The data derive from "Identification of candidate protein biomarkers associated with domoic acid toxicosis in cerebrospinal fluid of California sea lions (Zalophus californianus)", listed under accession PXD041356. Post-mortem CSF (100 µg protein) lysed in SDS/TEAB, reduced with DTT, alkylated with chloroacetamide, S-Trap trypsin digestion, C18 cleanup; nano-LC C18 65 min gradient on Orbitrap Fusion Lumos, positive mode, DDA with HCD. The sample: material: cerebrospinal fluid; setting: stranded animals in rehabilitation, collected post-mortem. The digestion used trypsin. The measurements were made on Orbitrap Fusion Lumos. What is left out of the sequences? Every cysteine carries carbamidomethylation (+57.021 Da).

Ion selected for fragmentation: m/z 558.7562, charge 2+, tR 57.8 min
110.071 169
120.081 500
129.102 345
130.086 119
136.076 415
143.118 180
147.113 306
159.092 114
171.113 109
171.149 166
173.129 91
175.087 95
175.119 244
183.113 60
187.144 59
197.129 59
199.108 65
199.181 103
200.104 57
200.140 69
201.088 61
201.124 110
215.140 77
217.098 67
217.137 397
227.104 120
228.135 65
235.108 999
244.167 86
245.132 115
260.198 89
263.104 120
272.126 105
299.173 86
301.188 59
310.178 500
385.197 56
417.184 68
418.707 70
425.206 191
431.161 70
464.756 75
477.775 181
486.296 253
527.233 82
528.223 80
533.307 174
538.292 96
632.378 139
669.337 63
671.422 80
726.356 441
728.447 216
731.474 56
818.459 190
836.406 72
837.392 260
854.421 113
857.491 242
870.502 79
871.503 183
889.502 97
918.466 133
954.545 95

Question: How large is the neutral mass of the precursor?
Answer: By the relation M = (m/z − 1.00728) × 2, M is 1115.498 Da.

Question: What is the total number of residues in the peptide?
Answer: Length: 9 residues.

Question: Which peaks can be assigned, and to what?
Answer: 147.11 (y1), 310.18 (y2), 425.21 (y3), 538.29 (y4), 669.34 (y5), 726.36 (y6), 854.42 (y7), 263.10 (b2), 129.10 (y1-H2O), 130.09 (y1-NH3), 836.41 (y7-H2O), 837.39 (y7-NH3), 418.71 (y7-H2O^2), 431.16 (b4-NH3), 235.11 (a2), 217.14 (int ML-CO), 245.13 (int ML), 417.18 (int GMLD), 120.08 (F immonium), 136.08 (Y immonium)

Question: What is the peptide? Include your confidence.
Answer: DFQGMLDYK
Estimated confidence: 99%